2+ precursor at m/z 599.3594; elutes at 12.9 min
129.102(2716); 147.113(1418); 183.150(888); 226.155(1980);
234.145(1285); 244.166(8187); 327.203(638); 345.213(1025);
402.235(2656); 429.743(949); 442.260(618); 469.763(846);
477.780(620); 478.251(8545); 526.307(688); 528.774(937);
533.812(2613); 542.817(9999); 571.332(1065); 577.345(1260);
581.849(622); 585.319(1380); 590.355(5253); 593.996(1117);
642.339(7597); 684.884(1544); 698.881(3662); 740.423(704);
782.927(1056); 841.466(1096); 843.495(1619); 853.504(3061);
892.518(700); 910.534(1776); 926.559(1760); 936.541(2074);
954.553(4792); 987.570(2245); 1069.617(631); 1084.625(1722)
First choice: LPGFRPGKTPK
Match probability: 99%
PTMs: none
Molecular formula: C56H92N16O13
Calculated mass: 1196.7030 Da
Intensity explained: 57%
Source protein: Trigger factor (tig, B2UQZ3)
Location: 41-51
Measured neutral mass: 1196.704 Da
Residues whose order the peaks leave open: G3-R5, P6-K8
Peaks accounted for:
129.102(2716) "y1-H2O+"; 147.113(1418) "y1+"; 183.150(888) "a2+"; 226.155(1980) "y2-H2O+";
234.145(1285) "n/a"; 244.166(8187) "y2+"; 327.203(638) "y3-H2O+"; 345.213(1025) "y3+";
402.235(2656) "n/a"; 429.743(949) "n/a"; 442.260(618) "n/a"; 469.763(846) "n/a";
477.780(620) "b9++"; 478.251(8545) "n/a"; 526.307(688) "b10++"; 528.774(937) "n/a";
533.812(2613) "y10-H2O++"; 542.817(9999) "y10++"; 571.332(1065) "b5+"; 577.345(1260) "n/a";
581.849(622) "n/a"; 585.319(1380) "n/a"; 590.355(5253) "prec-H2O++"; 593.996(1117) "n/a";
642.339(7597) "n/a"; 684.884(1544) "n/a"; 698.881(3662) "n/a"; 740.423(704) "n/a";
782.927(1056) "n/a"; 841.466(1096) "n/a"; 843.495(1619) "n/a"; 853.504(3061) "b8+";
892.518(700) "n/a"; 910.534(1776) "n/a"; 926.559(1760) "a9+"; 936.541(2074) "b9-H2O+";
954.553(4792) "b9+"; 987.570(2245) "y9+"; 1069.617(631) "n/a"; 1084.625(1722) "y10+"

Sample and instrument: Derived from Akkermansia muciniphila ATCC BAA-835. Experimental condition: strain: MucT (ATCC BAA-835); material: cells; medium: basal medium; treatment: vehicle control; time: 21 h. Protease: trypsin. Spectra were acquired by HCD fragmentation; the instrument was Orbitrap Exploris 480.